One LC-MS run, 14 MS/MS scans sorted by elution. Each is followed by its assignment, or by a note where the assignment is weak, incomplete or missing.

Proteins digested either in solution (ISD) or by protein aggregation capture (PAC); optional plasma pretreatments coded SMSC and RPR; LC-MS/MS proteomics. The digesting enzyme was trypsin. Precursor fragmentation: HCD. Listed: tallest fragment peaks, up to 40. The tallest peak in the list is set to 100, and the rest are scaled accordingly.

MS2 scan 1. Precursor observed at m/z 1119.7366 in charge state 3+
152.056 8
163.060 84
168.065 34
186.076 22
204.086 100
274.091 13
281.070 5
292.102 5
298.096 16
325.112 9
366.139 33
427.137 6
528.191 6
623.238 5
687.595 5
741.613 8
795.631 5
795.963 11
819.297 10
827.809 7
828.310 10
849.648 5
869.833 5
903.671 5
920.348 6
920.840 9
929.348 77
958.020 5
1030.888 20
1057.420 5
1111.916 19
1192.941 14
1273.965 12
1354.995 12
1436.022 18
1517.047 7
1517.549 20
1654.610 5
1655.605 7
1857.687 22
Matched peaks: 168.065 = HexNAc-2H2O oxonium; 186.076 = HexNAc-H2O oxonium; 204.086 = HexNAc oxonium; 298.096 = b2; 366.139 = HexHexNAc oxonium; 427.137 = b3; 528.191 = Hex2HexNAc oxonium; 623.238 = y5; 687.595 = Y2+++; 741.613 = Y3+++; 795.631 = Y4+++; 795.963 = Y4+++ iso1; 827.809 = Y0++; 828.310 = Y0++ iso1; 849.648 = Y5+++; 929.348 = Y1++; 1030.888 = Y2++; 1057.420 = y9; 1111.916 = Y3++; 1192.941 = Y4++; 1273.965 = Y5++; 1654.610 = Y0; 1655.605 = Y0 iso1; 1857.687 = Y1
Candidate: C[Carbamidomethyl]HEGNGTFEC[Carbamidomethyl]GAC[Carbamidomethyl]R plus an N-glycan near 1703 Da; its composition is open (0.90)

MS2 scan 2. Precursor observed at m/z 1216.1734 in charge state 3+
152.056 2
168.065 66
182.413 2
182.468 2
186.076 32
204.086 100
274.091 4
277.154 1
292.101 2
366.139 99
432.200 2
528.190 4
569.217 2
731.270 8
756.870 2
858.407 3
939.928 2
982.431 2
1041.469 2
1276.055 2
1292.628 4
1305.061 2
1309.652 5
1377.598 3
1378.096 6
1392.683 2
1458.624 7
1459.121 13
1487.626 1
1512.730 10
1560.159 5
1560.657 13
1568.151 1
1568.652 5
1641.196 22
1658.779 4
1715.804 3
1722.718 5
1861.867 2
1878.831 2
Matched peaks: nothing assigned
Candidate: unknown

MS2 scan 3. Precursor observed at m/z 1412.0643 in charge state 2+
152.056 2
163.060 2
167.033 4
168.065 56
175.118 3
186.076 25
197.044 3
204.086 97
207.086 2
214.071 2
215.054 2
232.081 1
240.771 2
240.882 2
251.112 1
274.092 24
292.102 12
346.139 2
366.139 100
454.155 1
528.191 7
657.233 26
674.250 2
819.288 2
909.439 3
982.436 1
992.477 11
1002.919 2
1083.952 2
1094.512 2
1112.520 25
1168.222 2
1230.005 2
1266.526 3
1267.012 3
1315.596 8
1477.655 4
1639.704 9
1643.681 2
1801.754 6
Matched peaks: nothing assigned
Candidate: unidentified

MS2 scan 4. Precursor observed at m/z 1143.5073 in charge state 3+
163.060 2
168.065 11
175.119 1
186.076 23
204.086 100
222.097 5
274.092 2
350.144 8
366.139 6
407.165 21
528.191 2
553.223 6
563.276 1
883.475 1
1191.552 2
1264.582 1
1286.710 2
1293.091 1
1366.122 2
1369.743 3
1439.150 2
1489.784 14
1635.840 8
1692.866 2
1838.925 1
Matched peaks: nothing assigned
Candidate: unknown

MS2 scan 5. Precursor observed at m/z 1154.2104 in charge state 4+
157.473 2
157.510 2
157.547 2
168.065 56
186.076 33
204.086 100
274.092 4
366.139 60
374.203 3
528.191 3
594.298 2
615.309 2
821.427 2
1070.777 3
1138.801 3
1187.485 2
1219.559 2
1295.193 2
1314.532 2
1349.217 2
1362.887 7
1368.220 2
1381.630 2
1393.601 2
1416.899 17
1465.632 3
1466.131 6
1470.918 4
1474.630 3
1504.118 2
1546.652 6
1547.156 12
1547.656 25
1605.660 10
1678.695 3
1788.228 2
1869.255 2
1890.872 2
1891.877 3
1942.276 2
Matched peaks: nothing assigned
Candidate: none found

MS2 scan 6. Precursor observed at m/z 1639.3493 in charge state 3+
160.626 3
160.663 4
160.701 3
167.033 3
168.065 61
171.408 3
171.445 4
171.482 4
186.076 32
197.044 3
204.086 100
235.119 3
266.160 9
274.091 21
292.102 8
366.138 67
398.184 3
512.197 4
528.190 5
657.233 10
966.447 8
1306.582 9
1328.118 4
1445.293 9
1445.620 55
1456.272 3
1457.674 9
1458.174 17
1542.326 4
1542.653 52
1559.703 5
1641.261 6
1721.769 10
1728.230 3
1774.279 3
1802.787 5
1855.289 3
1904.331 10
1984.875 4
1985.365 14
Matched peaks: nothing assigned
Candidate: no confident match

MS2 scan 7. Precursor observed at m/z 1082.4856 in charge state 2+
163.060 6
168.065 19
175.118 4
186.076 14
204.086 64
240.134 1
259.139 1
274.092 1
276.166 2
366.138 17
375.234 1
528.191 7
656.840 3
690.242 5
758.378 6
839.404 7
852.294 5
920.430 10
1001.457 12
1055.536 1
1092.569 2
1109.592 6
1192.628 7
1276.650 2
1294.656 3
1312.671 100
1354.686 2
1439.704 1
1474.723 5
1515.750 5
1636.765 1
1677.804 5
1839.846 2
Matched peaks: 168.065 = HexNAc-2H2O oxonium; 175.118 = y1; 186.076 = HexNAc-H2O oxonium; 204.086 = HexNAc oxonium; 240.134 = b3-H2O; 259.139 = y2-NH3; 276.166 = y2; 366.138 = HexHexNAc oxonium; 375.234 = y3; 528.191 = Hex2HexNAc oxonium; 656.840 = Y1++; 758.378 = Y2++; 839.404 = Y3++; 920.430 = Y4++; 1001.457 = Y5++; 1109.592 = Y0; 1312.671 = Y1; 1515.750 = Y2; 1677.804 = Y3; 1839.846 = Y4
Candidate: GSLSYLN[Glycan:HexNAc2Hex4]VTR (0.90)
Elemental formula: C88H146N16O46
Error: -0.5 ppm

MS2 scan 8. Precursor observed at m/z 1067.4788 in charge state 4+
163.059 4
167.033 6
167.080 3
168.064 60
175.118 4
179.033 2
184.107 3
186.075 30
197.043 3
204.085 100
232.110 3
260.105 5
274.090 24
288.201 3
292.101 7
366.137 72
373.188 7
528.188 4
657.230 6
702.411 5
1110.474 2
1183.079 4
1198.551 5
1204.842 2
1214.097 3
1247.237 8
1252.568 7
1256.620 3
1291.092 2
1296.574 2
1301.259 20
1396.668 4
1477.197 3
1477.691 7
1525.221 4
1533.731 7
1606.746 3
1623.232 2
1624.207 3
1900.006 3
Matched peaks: 168.064 = HexNAc-2H2O oxonium; 175.118 = y1; 186.075 = HexNAc-H2O oxonium; 204.085 = HexNAc oxonium; 232.110 = a2; 260.105 = b2; 288.201 = y2; 366.137 = HexHexNAc oxonium; 373.188 = b3; 528.188 = Hex2HexNAc oxonium; 702.411 = y6; 1198.551 = Y4+++; 1252.568 = Y5+++; 1533.731 = Y1++; 1606.746 = Y1+Fuc++
Candidate: QMLIVITDGESHDHDQLNDTALELR with an N-glycan of about 1404 Da, composition not settled (0.90)

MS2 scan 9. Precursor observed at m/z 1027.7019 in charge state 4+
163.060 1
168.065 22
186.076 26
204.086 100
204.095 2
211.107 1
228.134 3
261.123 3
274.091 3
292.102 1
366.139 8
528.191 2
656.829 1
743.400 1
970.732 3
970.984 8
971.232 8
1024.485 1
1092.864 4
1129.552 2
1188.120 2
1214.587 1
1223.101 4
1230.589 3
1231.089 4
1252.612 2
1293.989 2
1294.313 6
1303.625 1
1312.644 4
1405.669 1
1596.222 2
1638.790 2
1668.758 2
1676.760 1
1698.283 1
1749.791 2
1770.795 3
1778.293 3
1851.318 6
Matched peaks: nothing assigned
Candidate: unidentified

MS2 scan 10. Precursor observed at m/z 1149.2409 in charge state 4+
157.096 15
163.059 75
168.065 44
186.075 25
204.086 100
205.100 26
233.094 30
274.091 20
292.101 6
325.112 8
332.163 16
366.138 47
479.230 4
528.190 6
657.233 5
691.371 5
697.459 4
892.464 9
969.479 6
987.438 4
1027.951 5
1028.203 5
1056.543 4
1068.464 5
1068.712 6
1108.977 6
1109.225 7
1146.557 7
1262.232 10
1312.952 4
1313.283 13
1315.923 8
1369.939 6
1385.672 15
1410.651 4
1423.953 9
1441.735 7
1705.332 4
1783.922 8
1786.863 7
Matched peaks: nothing assigned
Candidate: no peptide assigned

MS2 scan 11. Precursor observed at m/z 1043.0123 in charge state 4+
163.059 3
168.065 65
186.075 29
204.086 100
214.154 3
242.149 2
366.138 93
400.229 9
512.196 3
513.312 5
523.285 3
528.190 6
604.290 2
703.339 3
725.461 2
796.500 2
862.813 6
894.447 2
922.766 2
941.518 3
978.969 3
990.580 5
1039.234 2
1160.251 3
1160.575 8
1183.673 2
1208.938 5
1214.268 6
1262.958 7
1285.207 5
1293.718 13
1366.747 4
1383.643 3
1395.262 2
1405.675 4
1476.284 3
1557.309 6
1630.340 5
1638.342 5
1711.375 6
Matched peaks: 168.065 = HexNAc-2H2O oxonium; 186.075 = HexNAc-H2O oxonium; 204.086 = HexNAc oxonium; 214.154 = a2; 242.149 = b2; 366.138 = HexHexNAc oxonium; 400.229 = y4; 513.312 = y5; 523.285 = b5-NH3; 528.190 = Hex2HexNAc oxonium; 725.461 = y7; 796.500 = y8; 862.813 = Y1+++; 990.580 = y10; 1293.718 = Y1++; 1395.262 = Y2++; 1476.284 = Y3++; 1557.309 = Y4++; 1638.342 = Y5++
Candidate: QLINALQINNTAVGHALVLPAGR plus an N-glycan near 1785 Da; its composition is open, taking the precursor as the M+1 isotope peak (0.90)

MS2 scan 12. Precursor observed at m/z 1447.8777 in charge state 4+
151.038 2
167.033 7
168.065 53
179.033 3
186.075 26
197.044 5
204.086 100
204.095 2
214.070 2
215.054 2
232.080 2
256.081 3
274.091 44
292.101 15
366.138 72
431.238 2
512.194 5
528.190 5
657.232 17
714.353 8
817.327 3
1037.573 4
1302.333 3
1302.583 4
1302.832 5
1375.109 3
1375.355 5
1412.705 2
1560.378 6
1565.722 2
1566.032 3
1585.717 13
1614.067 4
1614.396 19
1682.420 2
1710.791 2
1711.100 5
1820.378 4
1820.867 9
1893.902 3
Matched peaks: nothing assigned
Candidate: no peptide assigned

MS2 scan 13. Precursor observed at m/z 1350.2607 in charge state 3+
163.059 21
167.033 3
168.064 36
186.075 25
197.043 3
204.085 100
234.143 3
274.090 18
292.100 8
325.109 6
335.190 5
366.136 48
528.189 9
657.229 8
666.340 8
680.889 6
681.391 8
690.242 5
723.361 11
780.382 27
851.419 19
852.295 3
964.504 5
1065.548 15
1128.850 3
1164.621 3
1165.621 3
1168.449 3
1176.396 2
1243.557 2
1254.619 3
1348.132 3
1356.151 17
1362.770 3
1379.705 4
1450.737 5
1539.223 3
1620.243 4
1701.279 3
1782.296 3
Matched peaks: 168.064 = HexNAc-2H2O oxonium; 186.075 = HexNAc-H2O oxonium; 204.085 = HexNAc oxonium; 234.143 = y2; 335.190 = y3; 366.136 = HexHexNAc oxonium; 528.189 = Hex2HexNAc oxonium; 666.340 = y6; 723.361 = y7; 780.382 = y8; 851.419 = y9; 964.504 = y10; 1065.548 = y11; 1164.621 = y12; 1165.621 = y12 iso1; 1243.557 = b11; 1254.619 = Y0++; 1356.151 = Y1++; 1379.705 = y14; 1450.737 = y15
Candidate: TFNYNFSALANTVTLAGGPSFTSK, glycosylated (about 1541 Da of glycan, composition uncertain) (0.90)

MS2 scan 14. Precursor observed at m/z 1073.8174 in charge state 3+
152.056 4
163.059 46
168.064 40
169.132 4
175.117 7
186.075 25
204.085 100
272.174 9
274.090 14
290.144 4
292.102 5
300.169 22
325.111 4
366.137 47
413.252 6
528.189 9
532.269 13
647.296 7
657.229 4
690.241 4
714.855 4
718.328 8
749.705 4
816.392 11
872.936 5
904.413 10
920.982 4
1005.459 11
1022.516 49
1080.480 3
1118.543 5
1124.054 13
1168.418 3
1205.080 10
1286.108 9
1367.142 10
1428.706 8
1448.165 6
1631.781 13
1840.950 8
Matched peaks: 168.064 = HexNAc-2H2O oxonium; 175.117 = y1; 186.075 = HexNAc-H2O oxonium; 204.085 = HexNAc oxonium; 272.174 = a2; 290.144 = y2; 300.169 = b2; 366.137 = HexHexNAc oxonium; 413.252 = b3; 528.189 = Hex2HexNAc oxonium; 532.269 = y4; 647.296 = y5; 714.855 = y12++; 718.328 = y6; 749.705 = Y2+++; 904.413 = y7; 920.982 = Y0++; 1005.459 = y8; 1022.516 = Y1++; 1118.543 = y9; 1124.054 = Y2++; 1205.080 = Y3++; 1286.108 = Y4++; 1367.142 = Y5++; 1428.706 = y12; 1840.950 = Y0
Candidate: LWLPVNLTWADLEDR with an N-glycan of about 1378 Da, composition not settled (0.90)